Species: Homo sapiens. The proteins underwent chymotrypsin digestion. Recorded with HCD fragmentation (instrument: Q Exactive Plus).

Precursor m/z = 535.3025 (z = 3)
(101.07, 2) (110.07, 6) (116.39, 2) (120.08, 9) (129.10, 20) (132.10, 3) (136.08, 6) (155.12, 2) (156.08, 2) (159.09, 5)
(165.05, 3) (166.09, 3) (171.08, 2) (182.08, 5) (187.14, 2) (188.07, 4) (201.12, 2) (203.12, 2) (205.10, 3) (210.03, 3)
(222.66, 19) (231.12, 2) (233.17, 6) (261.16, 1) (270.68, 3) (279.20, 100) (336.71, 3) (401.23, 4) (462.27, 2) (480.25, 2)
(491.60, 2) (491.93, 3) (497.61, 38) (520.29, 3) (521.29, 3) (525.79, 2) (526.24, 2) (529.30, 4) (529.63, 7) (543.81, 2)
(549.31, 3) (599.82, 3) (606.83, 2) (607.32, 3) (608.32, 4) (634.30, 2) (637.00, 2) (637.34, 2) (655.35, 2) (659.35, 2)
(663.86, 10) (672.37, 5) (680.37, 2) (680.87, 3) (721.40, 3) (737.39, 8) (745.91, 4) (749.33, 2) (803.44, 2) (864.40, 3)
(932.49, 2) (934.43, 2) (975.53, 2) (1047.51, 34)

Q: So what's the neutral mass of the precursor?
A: 1602.886 Da [(m/z − 1.00728) × 3].

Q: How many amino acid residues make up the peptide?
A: Number of residues: 12.

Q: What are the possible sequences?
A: IFKEREEDLRRL
Match probability: 0.99

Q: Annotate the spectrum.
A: F immonium (120.08) | y1 (132.10) | y3 2+ (222.66) | a2 (233.17) | b2 (261.16) | y4-NH3 2+ (270.68) | y4 2+ (279.20) | y5 2+ (336.71) | y6 2+ (401.23) | y11 3+ (497.61) | prec-H2O 3+ (529.30) | prec-NH3 3+ (529.63) | y8 2+ (543.81) | y9-NH3 2+ (599.82) | y10-NH3 2+ (663.86) | y10 2+ (672.37) | y11-NH3 2+ (737.39) | y11 2+ (745.91) | b6 (803.44) | b7 (932.49) | b8 (1047.51)